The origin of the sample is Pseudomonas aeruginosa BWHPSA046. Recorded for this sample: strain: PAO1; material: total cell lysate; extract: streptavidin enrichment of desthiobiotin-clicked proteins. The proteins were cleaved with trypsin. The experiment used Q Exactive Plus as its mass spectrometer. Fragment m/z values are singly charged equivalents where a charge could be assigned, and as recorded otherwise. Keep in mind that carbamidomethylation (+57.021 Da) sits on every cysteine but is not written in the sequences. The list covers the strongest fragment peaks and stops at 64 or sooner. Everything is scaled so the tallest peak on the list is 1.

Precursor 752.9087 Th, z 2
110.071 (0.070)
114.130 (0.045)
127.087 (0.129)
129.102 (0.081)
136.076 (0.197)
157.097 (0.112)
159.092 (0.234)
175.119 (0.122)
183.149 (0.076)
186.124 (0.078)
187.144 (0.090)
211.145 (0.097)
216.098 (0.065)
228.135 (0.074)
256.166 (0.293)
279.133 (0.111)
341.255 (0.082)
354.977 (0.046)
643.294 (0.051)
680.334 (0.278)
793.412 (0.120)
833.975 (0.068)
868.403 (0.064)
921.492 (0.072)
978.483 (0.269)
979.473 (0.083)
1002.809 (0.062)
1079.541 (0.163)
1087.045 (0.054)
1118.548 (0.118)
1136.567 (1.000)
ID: VGVIGTGQIGETFAR
Confidence in the match: 0.99
Mods: none; Mass error: -1.1 ppm; Share of listed intensity explained: 61%; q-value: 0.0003; Order not shown by the fragments: V1-G2, G10-A14
Fragment assignments: 129.102 (a2), 157.097 (b2), 175.119 (y1), 216.098 (int GTG), 256.166 (b3), 680.334 (y6), 793.412 (y7), 921.492 (y8), 978.483 (y9), 1079.541 (y10), 1118.548 (y11-H2O), 1136.567 (y11)